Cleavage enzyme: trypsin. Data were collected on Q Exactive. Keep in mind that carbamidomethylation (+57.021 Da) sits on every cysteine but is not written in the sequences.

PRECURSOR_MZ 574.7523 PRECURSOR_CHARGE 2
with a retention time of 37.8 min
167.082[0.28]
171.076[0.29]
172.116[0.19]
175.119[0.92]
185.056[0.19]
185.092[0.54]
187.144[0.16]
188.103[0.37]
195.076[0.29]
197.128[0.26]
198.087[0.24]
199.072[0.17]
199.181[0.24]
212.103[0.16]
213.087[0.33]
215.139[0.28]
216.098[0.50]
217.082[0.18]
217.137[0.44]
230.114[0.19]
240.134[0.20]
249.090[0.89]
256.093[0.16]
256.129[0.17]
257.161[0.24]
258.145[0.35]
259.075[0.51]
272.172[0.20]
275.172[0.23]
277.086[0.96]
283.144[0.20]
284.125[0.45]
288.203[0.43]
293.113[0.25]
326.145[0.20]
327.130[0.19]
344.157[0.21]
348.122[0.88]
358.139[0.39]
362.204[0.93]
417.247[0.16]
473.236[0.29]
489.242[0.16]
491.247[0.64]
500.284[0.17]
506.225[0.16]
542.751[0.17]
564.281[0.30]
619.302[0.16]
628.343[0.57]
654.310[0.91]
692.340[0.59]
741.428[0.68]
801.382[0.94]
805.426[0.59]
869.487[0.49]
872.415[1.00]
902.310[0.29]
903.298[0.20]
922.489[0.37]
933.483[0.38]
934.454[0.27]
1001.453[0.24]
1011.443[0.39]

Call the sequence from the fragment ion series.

The neutral mass calculated from the precursor m/z 574.7523 and charge 2+ is 1147.490 Da.

The y ladder begins at 19.018 (water plus a proton) and is read from the C-terminus:
y2 275.172: +256.154 = possibly K + Q (order not shown)
y3 362.204: +87.032 = S
y4 491.247: +129.043 = E
y5 654.310: +163.063 = Y
y6 801.382: +147.072 = F
y7 872.415: +71.033 = A
y8 1001.453: +129.038 = E
The gap from the last y ion to the whole peptide (MH+) is 147.04, which corresponds to M(+15.99)

With a proton (1.007) as the starting point, the b ladder from the N-terminus reads:
b2 277.086: +276.079 = possibly E + M(+15.99) (order not shown)
b3 348.122: +71.036 = A

Together the steps give M[Oxidation]EAFYES<gap 256.154>, with each open stretch written as its mass.

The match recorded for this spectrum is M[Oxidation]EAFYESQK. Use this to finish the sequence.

256.154 Da is QK, whose residues add up to 256.154.
The whole peptide comes to 1147.486 Da, against 1147.490 measured.

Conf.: 0.99
Peak annotations:
- b2-CH4SO, 213.087
- a2, 249.090
- y2-H2O, 257.161
- y2-NH3, 258.145
- b2-H2O, 259.075
- y2, 275.172
- b2, 277.086
- b3-CH4SO, 284.125
- b3, 348.122
- y3, 362.204
- y4-H2O, 473.236
- y4, 491.247
- precursor-CH4SO^2, 542.751
- y5, 654.310
- y6, 801.382
- y7, 872.415
- y8, 1001.453